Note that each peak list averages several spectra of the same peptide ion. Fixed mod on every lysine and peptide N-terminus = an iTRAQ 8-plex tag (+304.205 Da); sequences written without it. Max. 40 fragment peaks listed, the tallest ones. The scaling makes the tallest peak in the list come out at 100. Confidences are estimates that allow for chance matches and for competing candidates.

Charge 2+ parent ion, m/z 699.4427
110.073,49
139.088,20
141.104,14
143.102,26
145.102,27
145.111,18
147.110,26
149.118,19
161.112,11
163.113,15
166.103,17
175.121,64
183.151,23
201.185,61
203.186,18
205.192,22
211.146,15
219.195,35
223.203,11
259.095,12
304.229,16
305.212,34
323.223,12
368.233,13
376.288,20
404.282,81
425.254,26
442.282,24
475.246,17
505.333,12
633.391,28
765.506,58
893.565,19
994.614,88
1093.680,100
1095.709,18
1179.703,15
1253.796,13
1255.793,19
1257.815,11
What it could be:
1. VTQPIIGPLR: 99%
Modified residues: only the fixed ones; Share of listed intensity explained: 45%; Protein match: Uncharacterized protein YggT (yggT, P64564); Residues: 43-52; Order taken from the database: P4-I6, G7-L9
Matched peaks:
110.073,49 ?
139.088,20 ?
141.104,14 ?
143.102,26 ?
145.102,27 ?
145.111,18 ?
147.110,26 ?
149.118,19 ?
161.112,11 ?
163.113,15 ?
166.103,17 ?
175.121,64 y1
183.151,23 int(PI-28)
201.185,61 ?
203.186,18 ?
205.192,22 ?
211.146,15 int(PI)
219.195,35 ?
223.203,11 ?
259.095,12 ?
304.229,16 ?
305.212,34 whole tag
323.223,12 ?
368.233,13 y3-17
376.288,20 a1
404.282,81 b1
425.254,26 y4-17
442.282,24 y4
475.246,17 ?
505.333,12 b2
633.391,28 b3
765.506,58 y7
893.565,19 y8
994.614,88 y9
1093.680,100 ?
1095.709,18 ?
1179.703,15 ?
1253.796,13 ?
1255.793,19 ?
1257.815,11 ?

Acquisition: The sample material stems from Escherichia coli. The experiment used HCD for fragmentation.